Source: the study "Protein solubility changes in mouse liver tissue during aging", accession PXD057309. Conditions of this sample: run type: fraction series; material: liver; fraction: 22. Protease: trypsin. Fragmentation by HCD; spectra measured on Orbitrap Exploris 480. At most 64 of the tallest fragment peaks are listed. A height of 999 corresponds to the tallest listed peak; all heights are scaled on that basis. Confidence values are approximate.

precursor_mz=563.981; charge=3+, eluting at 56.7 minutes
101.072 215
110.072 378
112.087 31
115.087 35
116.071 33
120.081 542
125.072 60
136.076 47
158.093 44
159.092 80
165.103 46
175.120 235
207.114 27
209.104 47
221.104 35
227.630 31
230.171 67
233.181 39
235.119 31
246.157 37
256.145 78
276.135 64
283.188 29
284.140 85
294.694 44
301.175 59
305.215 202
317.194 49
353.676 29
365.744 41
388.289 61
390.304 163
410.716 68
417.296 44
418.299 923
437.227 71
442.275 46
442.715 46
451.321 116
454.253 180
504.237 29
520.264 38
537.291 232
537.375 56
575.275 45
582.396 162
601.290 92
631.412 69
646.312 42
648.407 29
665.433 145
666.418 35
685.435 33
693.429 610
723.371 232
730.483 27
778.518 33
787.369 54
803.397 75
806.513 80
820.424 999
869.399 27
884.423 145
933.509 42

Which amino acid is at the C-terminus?
The residue is arginine (R).

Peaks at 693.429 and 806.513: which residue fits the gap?
Gap 113.084: leucine or isoleucine (L/I), residue mass 113.084.

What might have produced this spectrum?
(+304.21)-IFQIPWM(+15.99)HAAR 0.99

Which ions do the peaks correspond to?
101.07 is imm(Q), 110.07 is imm(H), 112.09 is imm(R-NH3), 120.08 is imm(F), 158.09 is y1-NH3, 159.09 is imm(W), 175.12 is y1, 209.10 is int. HA, 227.63 is y4++, 246.16 is y2, 256.15 is int. PW-CO, 276.14 is int. FQ, 284.14 is int. PW, 305.22 is whole tag, 317.19 is y3, 390.30 is a1, 410.72 is y7-CH4SO++, 418.30 is b1, 437.23 is y4-NH3, 442.72 is y7++, 454.25 is y4, 537.29 is y5-CH4SO, 537.38 is a2, 601.29 is y5, 665.43 is a3, 693.43 is b3, 723.37 is y6-CH4SO, 778.52 is a4, 787.37 is y6, 806.51 is b4, 820.42 is y7-CH4SO, 884.42 is y7, 933.51 is y8-CH4SO